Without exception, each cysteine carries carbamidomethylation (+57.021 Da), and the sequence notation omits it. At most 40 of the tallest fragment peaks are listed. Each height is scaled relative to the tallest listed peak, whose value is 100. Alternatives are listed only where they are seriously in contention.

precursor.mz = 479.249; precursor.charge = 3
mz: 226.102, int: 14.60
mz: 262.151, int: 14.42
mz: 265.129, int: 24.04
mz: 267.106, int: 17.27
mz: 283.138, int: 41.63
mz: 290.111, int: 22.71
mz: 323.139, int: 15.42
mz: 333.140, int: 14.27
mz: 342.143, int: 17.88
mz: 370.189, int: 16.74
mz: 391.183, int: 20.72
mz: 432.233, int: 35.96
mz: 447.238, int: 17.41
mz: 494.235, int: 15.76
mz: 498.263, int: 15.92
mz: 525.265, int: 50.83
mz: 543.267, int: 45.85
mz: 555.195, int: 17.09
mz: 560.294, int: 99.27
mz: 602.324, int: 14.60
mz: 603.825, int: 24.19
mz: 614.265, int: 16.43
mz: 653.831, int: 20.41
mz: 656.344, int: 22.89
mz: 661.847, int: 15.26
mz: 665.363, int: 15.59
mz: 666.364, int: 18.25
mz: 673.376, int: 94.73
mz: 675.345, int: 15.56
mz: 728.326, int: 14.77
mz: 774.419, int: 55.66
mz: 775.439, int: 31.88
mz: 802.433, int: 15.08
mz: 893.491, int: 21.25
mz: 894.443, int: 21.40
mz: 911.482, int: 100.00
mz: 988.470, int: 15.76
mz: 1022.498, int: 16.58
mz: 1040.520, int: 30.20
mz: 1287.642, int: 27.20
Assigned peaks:
m/z 432.233: y3
m/z 560.294: y4
m/z 673.376: y5
m/z 774.419: y6
m/z 911.482: y7
m/z 1040.520: y8
m/z 283.138: b3
m/z 525.265: b5
m/z 543.267: y4-NH3
m/z 656.344: y5-NH3
m/z 894.443: y7-NH3
m/z 447.238: y7-H2O 2+
m/z 1022.498: y8-H2O
m/z 603.825: y10-H2O 2+
m/z 265.129: b3-H2O
m/z 267.106: internal EH
Leading candidate: PNAIEHTLQWAR [secure]
Modified residues: none
Matched intensity: 62%
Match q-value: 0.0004
Source protein: Ubiquitin-like modifier-activating enzyme 1 (Uba1, Q02053)
Cleavage: one end was not made by the enzyme

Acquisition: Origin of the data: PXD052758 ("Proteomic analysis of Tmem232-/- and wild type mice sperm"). Origin (species): Mus musculus. Proteins were cut into peptides with trypsin. Recorded on timsTOF Pro. Multiply charged fragments may be listed at their singly charged m/z, since the data were charge-deconvoluted.